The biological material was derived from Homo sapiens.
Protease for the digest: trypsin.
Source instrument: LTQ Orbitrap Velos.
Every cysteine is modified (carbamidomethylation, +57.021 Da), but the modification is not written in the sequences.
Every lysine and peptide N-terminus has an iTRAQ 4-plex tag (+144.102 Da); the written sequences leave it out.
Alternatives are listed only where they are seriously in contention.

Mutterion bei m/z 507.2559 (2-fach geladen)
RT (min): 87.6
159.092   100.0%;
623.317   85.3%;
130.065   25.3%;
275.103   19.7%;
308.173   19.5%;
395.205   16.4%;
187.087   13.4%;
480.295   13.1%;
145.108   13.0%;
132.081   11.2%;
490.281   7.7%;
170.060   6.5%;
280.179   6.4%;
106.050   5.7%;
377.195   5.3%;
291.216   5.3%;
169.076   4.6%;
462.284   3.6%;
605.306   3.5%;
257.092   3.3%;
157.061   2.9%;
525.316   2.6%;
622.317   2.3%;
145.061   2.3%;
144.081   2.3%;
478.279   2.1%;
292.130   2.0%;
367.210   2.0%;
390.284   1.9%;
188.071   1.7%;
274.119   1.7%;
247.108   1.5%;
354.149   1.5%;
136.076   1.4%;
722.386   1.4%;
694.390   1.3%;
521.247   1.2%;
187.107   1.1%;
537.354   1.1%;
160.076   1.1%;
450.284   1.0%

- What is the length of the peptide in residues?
  The peptide has 7 residues.

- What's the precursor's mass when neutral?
  1012.497 Da [(m/z − 1.00728) × 2].

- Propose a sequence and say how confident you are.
  YSLDVWS
How sure: confident, 98%

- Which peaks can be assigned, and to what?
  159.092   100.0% W immonium;
623.317   85.3% b4;
130.065   25.3% unassigned;
275.103   19.7% unassigned;
308.173   19.5% b1;
395.205   16.4% b2;
187.087   13.4% unassigned;
480.295   13.1% a3;
145.108   13.0% tag ion;
132.081   11.2% unassigned;
490.281   7.7% b3-H2O;
170.060   6.5% unassigned;
280.179   6.4% a1;
106.050   5.7% y1;
377.195   5.3% b2-H2O;
291.216   5.3% unassigned;
169.076   4.6% unassigned;
462.284   3.6% unassigned;
605.306   3.5% b4-H2O;
257.092   3.3% unassigned;
157.061   2.9% unassigned;
525.316   2.6% unassigned;
622.317   2.3% unassigned;
145.061   2.3% unassigned;
144.081   2.3% unassigned;
478.279   2.1% unassigned;
292.130   2.0% y2;
367.210   2.0% a2;
390.284   1.9% unassigned;
188.071   1.7% unassigned;
274.119   1.7% y2-H2O;
247.108   1.5% unassigned;
354.149   1.5% unassigned;
136.076   1.4% Y immonium;
722.386   1.4% b5;
694.390   1.3% a5;
521.247   1.2% unassigned;
187.107   1.1% unassigned;
537.354   1.1% unassigned;
160.076   1.1% unassigned;
450.284   1.0% unassigned

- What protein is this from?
  NADPH--cytochrome P450 reductase (POR, P16435), residues 671 to 677.

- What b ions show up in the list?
  b1, b2, b4 and b5.

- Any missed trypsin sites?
  No missed sites.

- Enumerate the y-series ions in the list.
  y1 and y2.